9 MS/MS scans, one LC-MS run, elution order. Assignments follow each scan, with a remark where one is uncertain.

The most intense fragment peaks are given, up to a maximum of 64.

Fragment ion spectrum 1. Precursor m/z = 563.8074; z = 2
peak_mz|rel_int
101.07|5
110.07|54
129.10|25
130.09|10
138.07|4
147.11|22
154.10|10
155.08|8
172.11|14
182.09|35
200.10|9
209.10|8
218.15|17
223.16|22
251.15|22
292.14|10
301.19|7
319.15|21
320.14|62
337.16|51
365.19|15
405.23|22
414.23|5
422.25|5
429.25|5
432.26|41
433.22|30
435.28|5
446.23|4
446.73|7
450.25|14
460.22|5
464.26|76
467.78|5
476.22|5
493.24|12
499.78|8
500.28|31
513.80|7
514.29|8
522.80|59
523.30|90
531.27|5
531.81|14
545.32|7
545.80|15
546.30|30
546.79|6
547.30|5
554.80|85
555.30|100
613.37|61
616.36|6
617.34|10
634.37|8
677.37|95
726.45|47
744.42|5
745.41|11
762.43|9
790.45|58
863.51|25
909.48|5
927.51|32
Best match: QAHILAQM(+15.99)AK - 0.99
Calculated monoisotopic mass: 1125.5965 Da; Neutral mass: 1125.600 Da; Order not fixed by the main ion series: L5-A6
Ion assignments:
101.07: a1+
110.07: imm(H)
129.10: y1-H2O+
130.09: y1-NH3+
147.11: y1+
172.11: a2+
182.09: b2-H2O+
200.10: b2+
209.10: AH internal
218.15: y2+
223.16: HI-CO internal
251.15: HI internal
301.19: y3-CH4SO+
319.15: b3-H2O+
320.14: b3-NH3+
337.16: b3+
365.19: y3+
422.25: a4+
429.25: y4-CH4SO+
432.26: y8-CH4SO++
433.22: b4-NH3+
435.28: AHIL internal
446.23: b8-H2O++
450.25: b4+
460.22: LAQM(+15.99) internal
464.26: y8++
467.78: y9-CH4SO++
476.22: y4-NH3+
493.24: y4+
499.78: y9++
500.28: y5-CH4SO+
531.81: parent-CH4SO++
545.32: b5-H2O+
546.30: b5-NH3+
554.80: parent-H2O++
555.30: parent-NH3++
613.37: y6-CH4SO+
616.36: b6-H2O+
617.34: b6-NH3+
634.37: b6+
677.37: y6+
726.45: y7-CH4SO+
744.42: b7-H2O+
745.41: b7-NH3+
762.43: b7+
790.45: y7+
863.51: y8-CH4SO+
927.51: y8+

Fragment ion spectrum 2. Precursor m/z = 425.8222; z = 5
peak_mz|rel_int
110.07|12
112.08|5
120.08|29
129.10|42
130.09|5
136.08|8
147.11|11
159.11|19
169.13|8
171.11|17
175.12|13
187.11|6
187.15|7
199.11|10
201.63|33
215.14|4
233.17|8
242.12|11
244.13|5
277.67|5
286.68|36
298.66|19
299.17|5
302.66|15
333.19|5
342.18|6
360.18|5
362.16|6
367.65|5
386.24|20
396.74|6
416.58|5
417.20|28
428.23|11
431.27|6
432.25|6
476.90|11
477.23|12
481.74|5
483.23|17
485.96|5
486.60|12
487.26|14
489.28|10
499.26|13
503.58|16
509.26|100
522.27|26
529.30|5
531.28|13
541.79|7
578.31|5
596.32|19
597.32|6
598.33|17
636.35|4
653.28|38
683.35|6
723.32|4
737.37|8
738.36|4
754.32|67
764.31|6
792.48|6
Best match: SVKDGIPNRDPLNDSDARR - 0.99
Calculated monoisotopic mass: 2124.0672 Da; Neutral mass: 2124.075 Da; Order not fixed by the main ion series: S1-V2, K3-G5, N8-D10, P11-L12, S15-D16, A17-R18
Ion assignments:
159.11: a2+
175.12: y1+
187.11: b2+
201.63: y3++
244.13: b5++
302.66: y5++
360.18: y6++
417.20: y7++
476.90: y12+++
477.23: y12+++ 13C
483.23: PNRD internal
487.26: b5+
509.26: y13+++
522.27: y9++
541.79: b10++

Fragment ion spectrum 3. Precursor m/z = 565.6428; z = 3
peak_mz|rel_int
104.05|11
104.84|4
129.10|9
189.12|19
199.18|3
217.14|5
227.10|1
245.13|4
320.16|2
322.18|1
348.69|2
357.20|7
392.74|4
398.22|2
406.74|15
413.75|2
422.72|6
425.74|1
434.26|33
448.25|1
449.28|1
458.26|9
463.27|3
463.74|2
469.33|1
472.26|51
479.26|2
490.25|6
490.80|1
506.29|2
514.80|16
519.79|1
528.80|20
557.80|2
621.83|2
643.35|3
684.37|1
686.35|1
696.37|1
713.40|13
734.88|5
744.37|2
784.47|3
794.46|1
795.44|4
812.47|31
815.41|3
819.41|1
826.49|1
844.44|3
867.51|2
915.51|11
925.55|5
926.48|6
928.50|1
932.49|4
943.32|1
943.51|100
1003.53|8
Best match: LLPELDEGGKPADGKR - 0.90
Calculated monoisotopic mass: 1693.8999 Da; Neutral mass: 1693.907 Da; Order not fixed by the main ion series: L5-K10, P11-R16
Ion assignments:
199.18: a2+
322.18: y6++
490.25: y14+++
621.83: y12++
643.35: y6+
686.35: y13++
734.88: y14++
Probably mixed in: KAIREDVMIG (2+), giving y2+ 189.12, y3+ 320.16, b4+ 469.33, b6+ 713.40, b7+ 812.47, y7+ 819.41, y8+ 932.49, b8+ 943.51, y9+ 1003.53

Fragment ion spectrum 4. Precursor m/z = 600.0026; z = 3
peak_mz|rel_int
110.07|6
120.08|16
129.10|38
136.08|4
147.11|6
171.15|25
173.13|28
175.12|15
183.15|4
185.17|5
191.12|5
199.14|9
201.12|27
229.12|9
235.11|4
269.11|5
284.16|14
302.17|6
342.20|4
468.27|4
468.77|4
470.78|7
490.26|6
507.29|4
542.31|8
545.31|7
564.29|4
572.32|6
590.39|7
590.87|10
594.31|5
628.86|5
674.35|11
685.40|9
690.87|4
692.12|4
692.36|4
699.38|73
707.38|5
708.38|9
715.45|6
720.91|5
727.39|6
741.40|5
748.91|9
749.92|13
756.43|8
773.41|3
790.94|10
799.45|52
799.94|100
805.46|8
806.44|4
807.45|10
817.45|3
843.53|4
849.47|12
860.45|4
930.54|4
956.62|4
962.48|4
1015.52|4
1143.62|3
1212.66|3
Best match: STLVPIVVEQTNRGER - 0.90
Calculated monoisotopic mass: 1796.9745 Da; Neutral mass: 1796.986 Da; Order not fixed by the main ion series: S1-T2, P5-I6, V7-E9, Q10-E15
Ion assignments:
175.12: y1+
284.16: b3-H2O+
302.17: b3+
594.31: y10++
690.87: y12-NH3++
699.38: y12++
748.91: y13++
805.46: y14++
860.45: y7+

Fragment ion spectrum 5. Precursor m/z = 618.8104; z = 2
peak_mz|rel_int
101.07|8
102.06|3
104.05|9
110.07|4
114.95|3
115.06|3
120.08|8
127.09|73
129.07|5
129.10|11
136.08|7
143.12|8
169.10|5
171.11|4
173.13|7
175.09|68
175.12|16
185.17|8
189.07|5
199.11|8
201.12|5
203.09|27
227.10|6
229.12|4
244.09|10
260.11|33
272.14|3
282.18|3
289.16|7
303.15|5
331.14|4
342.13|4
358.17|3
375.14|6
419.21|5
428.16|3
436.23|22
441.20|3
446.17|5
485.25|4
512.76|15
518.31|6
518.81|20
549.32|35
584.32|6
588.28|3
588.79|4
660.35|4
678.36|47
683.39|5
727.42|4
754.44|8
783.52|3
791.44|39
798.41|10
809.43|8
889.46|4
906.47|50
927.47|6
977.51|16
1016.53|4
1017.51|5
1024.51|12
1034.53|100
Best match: AMGADLEIFNR - 0.99
Calculated monoisotopic mass: 1235.5969 Da; Neutral mass: 1235.606 Da; Order not fixed by the main ion series: A1-M2
Ion assignments:
101.07: GA-CO internal
102.06: imm(E)
104.05: imm(M)
120.08: imm(F)
129.07: GA internal
175.09: a2+
175.12: y1+
189.07: MG internal
201.12: DL-CO internal
203.09: b2+
229.12: DL internal
244.09: GAD internal
260.11: b3+
272.14: y2-NH3+
289.16: y2+
303.15: a4+
331.14: b4+
358.17: DLE internal
375.14: MGAD internal
419.21: y3-NH3+
428.16: b5-H2O+
436.23: y3+
446.17: b5+
549.32: y4+
660.35: y5-H2O+
678.36: y5+
791.44: y6+
906.47: y7+
977.51: y8+
1016.53: y9-H2O+
1034.53: y9+

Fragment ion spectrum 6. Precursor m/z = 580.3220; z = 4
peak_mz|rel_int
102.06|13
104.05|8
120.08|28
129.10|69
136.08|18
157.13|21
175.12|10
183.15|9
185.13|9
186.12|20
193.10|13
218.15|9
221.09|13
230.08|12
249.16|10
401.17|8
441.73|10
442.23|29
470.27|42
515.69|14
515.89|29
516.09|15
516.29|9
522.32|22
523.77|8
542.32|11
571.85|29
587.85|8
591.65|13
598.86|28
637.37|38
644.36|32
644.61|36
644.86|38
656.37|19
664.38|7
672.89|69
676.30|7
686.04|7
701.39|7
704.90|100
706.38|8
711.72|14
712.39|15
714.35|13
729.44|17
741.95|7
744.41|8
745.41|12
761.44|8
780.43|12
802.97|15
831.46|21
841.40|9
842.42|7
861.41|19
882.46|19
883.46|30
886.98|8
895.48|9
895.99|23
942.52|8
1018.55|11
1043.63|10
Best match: GKPTNSEFIAMVADKLRLEAK - 0.60; GKPTNSEFIAMVADKLRIEAK - 0.30
Neutral mass: 2317.259 Da
Ion assignments (top candidate):
102.06: imm(E)
104.05: imm(M)
120.08: imm(F)
129.10: y1-H2O+
186.12: b2+
218.15: y2+
522.32: y9++
571.85: y10++
637.37: y11++
664.38: y12-NH3++
672.89: y12++
676.30: PTNSEF internal
711.72: y19+++
714.35: b7+
729.44: y13++
802.97: y14++
861.41: b8+
1018.55: y18++
1043.63: y9+

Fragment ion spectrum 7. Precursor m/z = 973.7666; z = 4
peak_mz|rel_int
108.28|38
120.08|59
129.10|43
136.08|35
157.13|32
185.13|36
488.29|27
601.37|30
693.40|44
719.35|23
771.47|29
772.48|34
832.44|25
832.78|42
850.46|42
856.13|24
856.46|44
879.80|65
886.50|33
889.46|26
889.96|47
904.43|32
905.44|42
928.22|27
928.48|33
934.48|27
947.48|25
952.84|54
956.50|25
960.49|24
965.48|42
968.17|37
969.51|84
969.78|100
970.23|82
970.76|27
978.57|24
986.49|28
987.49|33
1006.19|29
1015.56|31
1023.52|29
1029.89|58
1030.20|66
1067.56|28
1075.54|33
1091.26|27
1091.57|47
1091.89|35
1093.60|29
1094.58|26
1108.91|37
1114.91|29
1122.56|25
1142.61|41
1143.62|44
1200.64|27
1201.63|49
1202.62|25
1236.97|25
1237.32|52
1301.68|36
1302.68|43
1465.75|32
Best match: ALAEGKVSDDLRLELAREAFAHTAAYDTAIAAYLQK - 0.60; other - 0.40
Neutral mass: 3891.037 Da
Ion assignments:
120.08: imm(F)
129.10: y1-H2O+
136.08: imm(Y)
157.13: a2+
185.13: b2+
693.40: y6+
879.80: y24+++
969.51: parent-NH3++++
978.57: y9+
986.49: b10+
1093.60: y10+
Probably mixed in: GRFTGEAGQFAGQFYTDANEGIIAELR (3+), giving y4+ 488.29, y5+ 601.37, y7+ 771.47, b9+ 904.43, y11+ 1200.64, y12+ 1301.68

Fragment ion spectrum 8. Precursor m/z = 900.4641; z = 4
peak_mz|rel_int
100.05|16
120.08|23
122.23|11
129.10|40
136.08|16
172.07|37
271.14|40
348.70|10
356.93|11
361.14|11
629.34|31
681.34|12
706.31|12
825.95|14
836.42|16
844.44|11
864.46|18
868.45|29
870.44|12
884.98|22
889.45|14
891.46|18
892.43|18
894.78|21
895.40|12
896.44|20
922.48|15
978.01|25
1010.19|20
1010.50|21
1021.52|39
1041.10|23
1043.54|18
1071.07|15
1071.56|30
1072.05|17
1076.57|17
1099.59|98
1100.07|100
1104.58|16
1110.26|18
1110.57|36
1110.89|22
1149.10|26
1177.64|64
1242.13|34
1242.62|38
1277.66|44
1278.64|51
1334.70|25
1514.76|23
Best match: NGVTTVSSGEIAEGVGVSPAQVRKDLAYFGEFGTR - 0.90
Calculated monoisotopic mass: 3597.8063 Da; Neutral mass: 3597.827 Da; Order not fixed by the main ion series: N1-G2, T4-I11, P19-R35
Ion assignments:
120.08: imm(F)
136.08: imm(Y)
172.07: b2+
271.14: b3+
681.34: y18+++
978.01: y17++
1021.52: y18++
1071.07: y19++
1071.56: y19++ 13C
1099.59: y20++
1149.10: y21++
1177.64: y22++
1242.13: y23++
1277.66: y24++

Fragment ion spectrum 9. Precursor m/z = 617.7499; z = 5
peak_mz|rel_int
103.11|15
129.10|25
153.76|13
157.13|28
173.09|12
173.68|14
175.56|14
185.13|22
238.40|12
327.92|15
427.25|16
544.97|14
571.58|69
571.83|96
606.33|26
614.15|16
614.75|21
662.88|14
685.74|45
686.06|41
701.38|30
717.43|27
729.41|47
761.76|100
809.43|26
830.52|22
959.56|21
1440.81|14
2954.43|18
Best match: ALKTATDTPMEVARTLLEALEITERLAK - 0.90
Calculated monoisotopic mass: 3083.6900 Da; Neutral mass: 3083.713 Da; Order not fixed by the main ion series: A1-L2, K3-D7, E11-L20, T23-K28
Ion assignments:
129.10: y1-H2O+
157.13: a2+
173.09: TA internal
185.13: b2+
614.15: parent-H2O^5
685.74: y18+++
701.38: b7+
717.43: y6+
729.41: y19+++
761.76: y20+++
830.52: y7+
959.56: y8+

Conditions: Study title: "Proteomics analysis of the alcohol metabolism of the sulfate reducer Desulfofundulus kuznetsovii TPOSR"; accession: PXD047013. The sample was prepared from Desulfofundulus sp. TPOSR. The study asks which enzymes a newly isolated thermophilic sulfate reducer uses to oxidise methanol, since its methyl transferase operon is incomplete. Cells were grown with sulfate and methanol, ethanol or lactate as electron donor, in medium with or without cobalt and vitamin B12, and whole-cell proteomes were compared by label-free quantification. Sample conditions: strain: TPOSR (DSM 110707); genome: GCF_011393055.1; material: cells; treatment: lactate (20 mM) as electron donor; time: mid-exponential phase. Proteolytic enzyme: trypsin. Acquired on Orbitrap Exploris 480 with HCD.